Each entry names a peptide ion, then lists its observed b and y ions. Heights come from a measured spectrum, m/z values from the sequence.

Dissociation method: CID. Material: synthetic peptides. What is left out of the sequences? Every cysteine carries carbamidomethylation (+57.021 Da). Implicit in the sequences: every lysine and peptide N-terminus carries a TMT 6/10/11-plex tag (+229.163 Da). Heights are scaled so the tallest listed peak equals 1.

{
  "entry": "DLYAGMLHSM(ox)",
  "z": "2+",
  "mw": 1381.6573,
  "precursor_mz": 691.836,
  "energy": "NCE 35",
  "mz": [253.085,345.197,390.144,458.281,503.228,565.797,609.313,621.345,634.269,749.403,762.327,880.444,925.391,993.528,1038.475,1130.587],
  "i": [0.06,0.07,0.15,0.05,0.06,0.63,0.75,0.12,0.01,0.14,0.04,0.49,0.04,1.00,0.05,0.12],
  "ion": ["y2","b1","y3","b2","y4","b8++","b9++","b3","y5","b5","y7","b6","y8","b7","y9","b8"]
}

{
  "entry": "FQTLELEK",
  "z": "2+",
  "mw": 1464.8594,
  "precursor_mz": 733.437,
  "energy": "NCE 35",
  "mz": [376.276,377.239,505.297,606.345,618.402,719.429,747.445,848.472,860.529,961.556,1089.635,1090.598],
  "i": [0.58,0.36,0.87,0.40,0.63,0.31,0.41,0.93,0.51,1.00,0.45,0.65],
  "ion": ["y1","b1","b2","b3","y3","b4","y4","b5","y5","b6","y7","b7"]
}

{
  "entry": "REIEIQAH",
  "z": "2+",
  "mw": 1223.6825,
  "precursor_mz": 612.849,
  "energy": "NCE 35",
  "mz": [227.114,355.172,355.695,379.224,386.271,435.766,468.257,499.795,515.314,535.314,597.299,628.398,710.383,757.441,839.426,870.525,998.583,1069.620],
  "i": [0.13,0.10,0.07,0.06,0.08,0.04,0.19,0.98,0.11,0.82,0.10,0.06,0.10,0.30,0.04,0.22,0.35,1.00],
  "ion": ["y2","y3","y6++","b4++","b1","b5++","y4","b6++","b2","b7++","y5","b3","y6","b4","y7","b5","b6","b7"]
}

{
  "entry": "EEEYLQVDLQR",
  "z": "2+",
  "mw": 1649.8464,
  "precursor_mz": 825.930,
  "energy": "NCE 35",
  "mz": [303.178,359.213,416.262,488.255,531.289,617.298,630.357,758.416,780.361,871.500,893.445,1021.504,1034.563,1120.572,1163.605,1235.599,1292.648,1348.683,1476.742],
  "i": [0.03,0.15,0.85,0.24,0.11,0.39,0.10,0.13,0.45,0.15,0.37,0.41,0.34,0.24,0.22,1.00,0.20,0.10,0.12],
  "ion": ["y2","b1","y3","b2","y4","b3","y5","y6","b4","y7","b5","b6","y8","b7","y9","b8","y10","b9","b10"]
}